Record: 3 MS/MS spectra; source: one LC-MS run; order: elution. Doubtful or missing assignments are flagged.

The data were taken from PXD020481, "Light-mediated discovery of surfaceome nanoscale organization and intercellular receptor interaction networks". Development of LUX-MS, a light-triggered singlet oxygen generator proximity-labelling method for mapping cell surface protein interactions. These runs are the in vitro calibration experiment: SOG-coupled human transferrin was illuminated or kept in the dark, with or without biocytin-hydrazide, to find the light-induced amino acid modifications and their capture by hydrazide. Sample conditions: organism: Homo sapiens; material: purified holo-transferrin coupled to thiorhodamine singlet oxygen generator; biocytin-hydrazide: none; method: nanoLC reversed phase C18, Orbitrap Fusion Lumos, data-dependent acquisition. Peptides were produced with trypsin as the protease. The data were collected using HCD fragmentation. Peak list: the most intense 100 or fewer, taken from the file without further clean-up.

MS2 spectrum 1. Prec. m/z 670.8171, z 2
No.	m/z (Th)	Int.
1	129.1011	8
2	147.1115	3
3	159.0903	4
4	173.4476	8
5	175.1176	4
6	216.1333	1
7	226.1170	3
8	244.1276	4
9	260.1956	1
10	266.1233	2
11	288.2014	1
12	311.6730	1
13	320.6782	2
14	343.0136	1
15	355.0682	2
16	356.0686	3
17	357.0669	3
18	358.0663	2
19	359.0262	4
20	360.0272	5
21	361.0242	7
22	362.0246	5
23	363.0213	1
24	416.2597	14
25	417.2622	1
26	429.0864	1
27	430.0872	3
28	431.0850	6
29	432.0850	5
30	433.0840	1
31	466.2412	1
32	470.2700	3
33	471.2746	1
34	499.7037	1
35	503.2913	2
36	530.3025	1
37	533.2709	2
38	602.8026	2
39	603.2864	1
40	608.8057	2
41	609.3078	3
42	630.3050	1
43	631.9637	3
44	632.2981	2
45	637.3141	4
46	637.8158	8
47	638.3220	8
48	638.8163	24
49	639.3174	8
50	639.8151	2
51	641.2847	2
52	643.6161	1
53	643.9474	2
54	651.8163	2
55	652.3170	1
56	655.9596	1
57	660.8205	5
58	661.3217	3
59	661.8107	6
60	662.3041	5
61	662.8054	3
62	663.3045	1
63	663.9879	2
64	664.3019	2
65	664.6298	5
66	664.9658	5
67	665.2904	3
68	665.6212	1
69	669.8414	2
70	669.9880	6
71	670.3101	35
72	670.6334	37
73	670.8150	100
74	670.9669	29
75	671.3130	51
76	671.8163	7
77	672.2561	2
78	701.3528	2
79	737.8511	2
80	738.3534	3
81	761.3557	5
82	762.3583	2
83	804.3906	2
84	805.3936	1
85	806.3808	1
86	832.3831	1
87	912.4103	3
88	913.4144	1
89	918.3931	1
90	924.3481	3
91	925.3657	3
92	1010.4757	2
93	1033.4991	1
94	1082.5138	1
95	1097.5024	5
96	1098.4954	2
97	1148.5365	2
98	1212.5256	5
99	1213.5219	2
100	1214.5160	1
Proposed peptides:
1. KDSGFQ(+0.98)M(+15.99)NQLR, 0.60
2. KDSGFQM(+15.99)N(+0.98)QLR, 0.40
Same sequence; the site is what is uncertain.
Ions assigned, taking the likeliest candidate: y1 at 175.1176, y2 at 288.2014, y3 at 416.2597, y4 at 530.3025, y6 at 806.3808, y8 at 1010.4757, y9 at 1097.5024, y10 at 1212.5256, b2 at 244.1276, b8 at 925.3657, y9-CH4SO at 1033.4991, b2-H2O at 226.1170, a2 at 216.1333, prec-CH4SO 2+ at 638.8163, prec-H2O 2+ at 661.8107, prec-NH3 2+ at 662.3041, prec 2+ at 670.8150, y3 iso1 at 417.2622, prec-CH4SO 2+ iso1 at 639.3174, prec-CH4SO 2+ iso2 at 639.8151, prec-NH3 2+ iso1 at 662.8054, prec-NH3 2+ iso2 at 663.3045, prec 2+ iso1 at 671.3130, prec 2+ iso2 at 671.8163, y10 iso1 at 1213.5219, y10 iso2 at 1214.5160

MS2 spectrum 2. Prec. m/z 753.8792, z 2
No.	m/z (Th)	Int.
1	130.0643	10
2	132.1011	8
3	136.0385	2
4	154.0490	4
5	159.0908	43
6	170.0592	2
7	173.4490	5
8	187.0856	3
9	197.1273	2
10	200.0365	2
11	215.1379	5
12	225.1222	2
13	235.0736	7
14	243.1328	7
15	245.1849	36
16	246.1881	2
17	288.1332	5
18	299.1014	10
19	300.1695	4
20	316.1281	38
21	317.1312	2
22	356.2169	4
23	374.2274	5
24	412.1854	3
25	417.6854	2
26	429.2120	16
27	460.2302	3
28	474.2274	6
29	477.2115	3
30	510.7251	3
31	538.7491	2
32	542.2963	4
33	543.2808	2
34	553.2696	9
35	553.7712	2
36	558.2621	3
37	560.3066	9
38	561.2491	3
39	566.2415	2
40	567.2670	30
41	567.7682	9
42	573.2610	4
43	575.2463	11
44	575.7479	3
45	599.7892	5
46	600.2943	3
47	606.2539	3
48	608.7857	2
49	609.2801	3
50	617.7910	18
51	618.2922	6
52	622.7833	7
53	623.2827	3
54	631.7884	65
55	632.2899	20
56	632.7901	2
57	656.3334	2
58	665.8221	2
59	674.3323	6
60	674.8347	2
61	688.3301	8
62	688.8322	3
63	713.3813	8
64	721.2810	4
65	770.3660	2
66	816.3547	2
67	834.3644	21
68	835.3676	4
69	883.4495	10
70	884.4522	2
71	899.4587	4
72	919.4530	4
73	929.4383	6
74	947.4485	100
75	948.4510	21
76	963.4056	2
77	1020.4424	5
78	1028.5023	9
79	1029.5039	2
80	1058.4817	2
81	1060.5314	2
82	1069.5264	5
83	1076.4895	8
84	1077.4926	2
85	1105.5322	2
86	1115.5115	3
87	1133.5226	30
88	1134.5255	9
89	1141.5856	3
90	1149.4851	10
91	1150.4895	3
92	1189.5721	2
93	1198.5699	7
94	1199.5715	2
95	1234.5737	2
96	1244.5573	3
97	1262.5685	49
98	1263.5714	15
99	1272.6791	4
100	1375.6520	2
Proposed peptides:
1. SM(+15.99)GGKEDLIWELL, 0.99
Ions assigned: y1 at 132.1011, y2 at 245.1849, y3 at 374.2274, y4 at 560.3066, y11 at 1272.6791, b2 at 235.0736, b5 at 477.2115, b6 at 606.2539, b7 at 721.2810, b8 at 834.3644, b8 2+ at 417.6854, b9 at 947.4485, b9 2+ at 474.2274, b10 at 1133.5226, b10 2+ at 567.2670, b11 at 1262.5685, b11 2+ at 631.7884, b12 at 1375.6520, b12 2+ at 688.3301, y3-H2O at 356.2169, y4-H2O at 542.2963, b8-CH4SO at 770.3660, b8-H2O at 816.3547, b9-CH4SO at 883.4495, b9-H2O at 929.4383, b10-CH4SO at 1069.5264, b10-H2O at 1115.5115, b10-H2O 2+ at 558.2621, b11-CH4SO at 1198.5699, b11-H2O at 1244.5573, b11-H2O 2+ at 622.7833, a9 at 919.4530, a10 at 1105.5322, a11 at 1234.5737, EL-CO internal at 215.1379, EL-H2O internal at 225.1222, EL internal at 243.1328, WE-CO internal at 288.1332, IW internal at 300.1695, WE internal at 316.1281, IWE internal at 429.2120, imm W at 159.0908, y2 iso1 at 246.1881, WE internal iso1 at 317.1312, b10 2+ iso1 at 567.7682, b11-H2O 2+ iso1 at 623.2827, b11 2+ iso1 at 632.2899, b11 2+ iso2 at 632.7901, b12 2+ iso1 at 688.8322, b8 iso1 at 835.3676, b9-CH4SO iso1 at 884.4522, b9 iso1 at 948.4510, b10 iso1 at 1134.5255, b11-CH4SO iso1 at 1199.5715, b11 iso1 at 1263.5714

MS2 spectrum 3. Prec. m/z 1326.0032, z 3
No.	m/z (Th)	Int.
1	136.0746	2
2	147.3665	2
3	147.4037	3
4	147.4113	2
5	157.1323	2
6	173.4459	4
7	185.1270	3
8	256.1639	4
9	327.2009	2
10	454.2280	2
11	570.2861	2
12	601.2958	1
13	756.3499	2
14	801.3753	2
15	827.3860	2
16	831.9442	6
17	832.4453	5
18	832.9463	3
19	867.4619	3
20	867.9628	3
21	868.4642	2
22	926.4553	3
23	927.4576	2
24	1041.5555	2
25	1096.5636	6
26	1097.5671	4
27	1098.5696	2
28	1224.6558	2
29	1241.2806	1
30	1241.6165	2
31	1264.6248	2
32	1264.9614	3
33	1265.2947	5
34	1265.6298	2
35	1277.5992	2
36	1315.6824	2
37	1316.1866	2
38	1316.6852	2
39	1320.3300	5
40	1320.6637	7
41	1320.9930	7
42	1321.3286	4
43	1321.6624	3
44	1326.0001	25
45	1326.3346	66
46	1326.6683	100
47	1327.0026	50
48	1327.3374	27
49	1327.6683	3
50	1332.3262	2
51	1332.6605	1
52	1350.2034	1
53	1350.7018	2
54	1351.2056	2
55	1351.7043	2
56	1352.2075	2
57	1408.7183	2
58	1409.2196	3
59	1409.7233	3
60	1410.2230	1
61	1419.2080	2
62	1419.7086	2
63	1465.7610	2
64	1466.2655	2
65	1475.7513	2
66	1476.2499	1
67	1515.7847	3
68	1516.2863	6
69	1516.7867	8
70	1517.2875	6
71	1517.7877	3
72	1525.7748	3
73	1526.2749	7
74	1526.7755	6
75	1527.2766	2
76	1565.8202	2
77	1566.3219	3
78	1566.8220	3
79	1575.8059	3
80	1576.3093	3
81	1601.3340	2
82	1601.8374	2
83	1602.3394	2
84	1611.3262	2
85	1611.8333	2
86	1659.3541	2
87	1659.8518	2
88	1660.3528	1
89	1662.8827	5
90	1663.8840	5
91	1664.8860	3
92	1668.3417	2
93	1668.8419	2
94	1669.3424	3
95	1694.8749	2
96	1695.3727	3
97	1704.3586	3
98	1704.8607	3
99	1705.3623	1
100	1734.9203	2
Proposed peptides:
1. AIAANEADAVTLDAGLVYDAYLAPNNLKPVVAEFYGSK with a sodium ion in place of a proton (+21.982 Da) (unlocalised), 0.90
Ions assigned: y4 at 454.2280, y5 at 601.2958, y7 at 801.3753, y10 at 1096.5636, y11 at 1224.6558, y15 at 1662.8827, y15 2+ at 831.9442, y16 2+ at 867.4619, y25 2+ at 1350.2034, y28 2+ at 1525.7748, y31 2+ at 1668.3417, y36 3+ at 1264.6248, b2 at 185.1270, b3 at 256.1639, b4 at 327.2009, b6 at 570.2861, b8 at 756.3499, b9 at 827.3860, b10 at 926.4553, b13 at 1277.5992, a2 at 157.1323, prec-NH3 3+ at 1320.3300, prec 3+ at 1326.0001, imm Y at 136.0746, y15 2+ iso1 at 832.4453, y15 2+ iso2 at 832.9463, y16 2+ iso1 at 867.9628, y16 2+ iso2 at 868.4642, b10 iso1 at 927.4576, y10 iso1 at 1097.5671, y10 iso2 at 1098.5696, y36 3+ iso1 at 1264.9614, y36 3+ iso2 at 1265.2947, y36 3+ iso3 at 1265.6298, prec-NH3 3+ iso1 at 1320.6637, prec-NH3 3+ iso2 at 1320.9930, prec-NH3 3+ iso3 at 1321.3286, prec 3+ iso1 at 1326.3346, prec 3+ iso2 at 1326.6683, prec 3+ iso3 at 1327.0026, y25 2+ iso1 at 1350.7018, y25 2+ iso2 at 1351.2056, y25 2+ iso3 at 1351.7043, y28 2+ iso1 at 1526.2749, y28 2+ iso2 at 1526.7755, y28 2+ iso3 at 1527.2766, y15 iso1 at 1663.8840, y15 iso2 at 1664.8860, y31 2+ iso1 at 1668.8419, y31 2+ iso2 at 1669.3424